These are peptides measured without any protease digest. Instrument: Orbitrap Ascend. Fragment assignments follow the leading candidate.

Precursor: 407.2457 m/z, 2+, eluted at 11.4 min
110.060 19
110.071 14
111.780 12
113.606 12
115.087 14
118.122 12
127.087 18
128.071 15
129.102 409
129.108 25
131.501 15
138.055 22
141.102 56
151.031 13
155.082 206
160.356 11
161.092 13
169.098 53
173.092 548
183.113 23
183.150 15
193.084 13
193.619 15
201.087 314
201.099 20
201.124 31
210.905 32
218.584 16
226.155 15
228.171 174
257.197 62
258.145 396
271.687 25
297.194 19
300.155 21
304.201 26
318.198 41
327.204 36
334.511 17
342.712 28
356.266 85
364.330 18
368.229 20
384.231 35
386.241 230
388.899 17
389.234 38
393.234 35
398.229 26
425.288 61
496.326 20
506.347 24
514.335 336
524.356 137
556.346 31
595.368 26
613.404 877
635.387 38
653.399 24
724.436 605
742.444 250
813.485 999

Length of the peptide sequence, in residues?
Length: 8 residues.

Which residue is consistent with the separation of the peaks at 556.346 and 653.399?
Here the gap is 97.053, a match for proline (P) with its residue mass of 97.053.

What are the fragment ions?
141.102 int(PA-CO)
161.092 y2
169.098 int(PA)
173.092 a2
201.087 b2
226.155 int(KP)
228.171 int(VK)
257.197 int(KK)
258.145 y3
297.194 int(KPA)
300.155 b3
318.198 b6-H2O++
327.204 b6++
356.266 int(VKK)
368.229 y4-H2O
386.241 y4
425.288 int(KKPA)
514.335 y5
556.346 b5
613.404 y6
635.387 b6-H2O
653.399 b6
724.436 b7
742.444 y7
813.485 precursor

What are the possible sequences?
AEVKKPAA (prob. 99%)